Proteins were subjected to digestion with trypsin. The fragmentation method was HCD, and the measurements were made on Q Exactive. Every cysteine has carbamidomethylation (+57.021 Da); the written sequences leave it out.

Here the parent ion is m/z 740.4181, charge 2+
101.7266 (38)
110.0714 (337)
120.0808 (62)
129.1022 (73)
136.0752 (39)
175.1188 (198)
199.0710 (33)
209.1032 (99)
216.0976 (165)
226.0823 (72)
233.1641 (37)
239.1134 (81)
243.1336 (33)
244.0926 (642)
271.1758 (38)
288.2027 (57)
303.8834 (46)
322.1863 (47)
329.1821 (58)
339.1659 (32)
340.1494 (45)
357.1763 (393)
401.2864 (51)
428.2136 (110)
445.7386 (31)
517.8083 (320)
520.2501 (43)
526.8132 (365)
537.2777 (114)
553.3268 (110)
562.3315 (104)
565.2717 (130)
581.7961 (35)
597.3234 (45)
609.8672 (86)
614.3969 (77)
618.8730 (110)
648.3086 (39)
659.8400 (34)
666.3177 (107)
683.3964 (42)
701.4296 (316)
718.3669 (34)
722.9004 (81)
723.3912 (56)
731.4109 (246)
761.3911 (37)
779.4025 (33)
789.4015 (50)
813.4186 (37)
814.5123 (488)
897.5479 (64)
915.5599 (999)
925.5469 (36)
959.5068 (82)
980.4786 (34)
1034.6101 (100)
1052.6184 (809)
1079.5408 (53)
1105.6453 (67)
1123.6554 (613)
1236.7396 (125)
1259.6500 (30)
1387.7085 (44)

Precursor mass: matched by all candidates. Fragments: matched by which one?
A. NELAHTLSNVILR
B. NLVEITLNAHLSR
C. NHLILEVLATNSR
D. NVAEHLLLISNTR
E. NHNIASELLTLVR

NELAHTLSNVILR, candidate A.

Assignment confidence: almost certain
Ions assigned:
m/z 175.1188: y(1)
m/z 288.2027: y(2)
m/z 401.2864: y(3)
m/z 614.3969: y(5)
m/z 701.4296: y(6)
m/z 814.5123: y(7)
m/z 915.5599: y(8)
m/z 1052.6184: y(9)
m/z 526.8132: y(9)²⁺
m/z 1123.6554: y(10)
m/z 562.3315: y(10)²⁺
m/z 1236.7396: y(11)
m/z 618.8730: y(11)²⁺
m/z 683.3964: y(12)²⁺
m/z 244.0926: b(2)
m/z 357.1763: b(3)
m/z 428.2136: b(4)
m/z 565.2717: b(5)
m/z 666.3177: b(6)
m/z 779.4025: b(7)
m/z 980.4786: b(9)
m/z 1079.5408: b(10)
m/z 271.1758: y(2)-NH3
m/z 897.5479: y(8)-H2O
m/z 1034.6101: y(9)-H2O
m/z 517.8083: y(9)-H2O²⁺
m/z 1105.6453: y(10)-H2O
m/z 553.3268: y(10)-H2O²⁺
m/z 609.8672: y(11)-H2O²⁺
m/z 226.0823: b(2)-H2O
m/z 339.1659: b(3)-H2O
m/z 340.1494: b(3)-NH3
m/z 648.3086: b(6)-H2O
m/z 761.3911: b(7)-H2O
m/z 216.0976: a(2)
m/z 329.1821: a(3)
m/z 537.2777: a(5)
m/z 731.4109: parent-H2O²⁺
m/z 209.1032: internal-AH
m/z 239.1134: internal-HT
m/z 243.1336: internal-EL
m/z 322.1863: internal-LAH
m/z 110.0714: immonium H